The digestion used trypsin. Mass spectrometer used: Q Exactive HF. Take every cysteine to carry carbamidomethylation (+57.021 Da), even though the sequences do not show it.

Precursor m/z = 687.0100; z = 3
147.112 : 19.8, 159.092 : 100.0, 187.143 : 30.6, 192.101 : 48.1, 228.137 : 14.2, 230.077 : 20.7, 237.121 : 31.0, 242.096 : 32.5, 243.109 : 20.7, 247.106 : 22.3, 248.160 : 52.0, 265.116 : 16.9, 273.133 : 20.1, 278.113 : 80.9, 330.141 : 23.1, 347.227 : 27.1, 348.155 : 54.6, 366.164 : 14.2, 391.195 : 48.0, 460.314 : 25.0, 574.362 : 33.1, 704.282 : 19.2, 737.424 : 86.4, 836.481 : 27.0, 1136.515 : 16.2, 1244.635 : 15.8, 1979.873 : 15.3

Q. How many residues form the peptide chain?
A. 17 residues long.

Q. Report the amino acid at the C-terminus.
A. Lysine, i.e. K.

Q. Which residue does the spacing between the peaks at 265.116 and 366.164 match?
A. Delta = 101.048; match: threonine (T) (residue mass 101.048).

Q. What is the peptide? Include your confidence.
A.
  YTTIQNWSDNVYNLVTK (prob. 99%)

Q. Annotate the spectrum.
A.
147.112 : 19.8 [y_1], 159.092 : 100.0 [imm. W], 187.143 : 30.6 [?], 192.101 : 48.1 [?], 228.137 : 14.2 [?], 230.077 : 20.7 [internal DN], 237.121 : 31.0 [a_2], 242.096 : 32.5 [?], 243.109 : 20.7 [internal QN], 247.106 : 22.3 [b_2-H2O], 248.160 : 52.0 [y_2], 265.116 : 16.9 [b_2], 273.133 : 20.1 [?], 278.113 : 80.9 [internal YN], 330.141 : 23.1 [?], 347.227 : 27.1 [y_3], 348.155 : 54.6 [b_3-H2O], 366.164 : 14.2 [b_3], 391.195 : 48.0 [internal YNL], 460.314 : 25.0 [y_4], 574.362 : 33.1 [y_5], 704.282 : 19.2 [?], 737.424 : 86.4 [y_6], 836.481 : 27.0 [y_7], 1136.515 : 16.2 [?], 1244.635 : 15.8 [?], 1979.873 : 15.3 [?]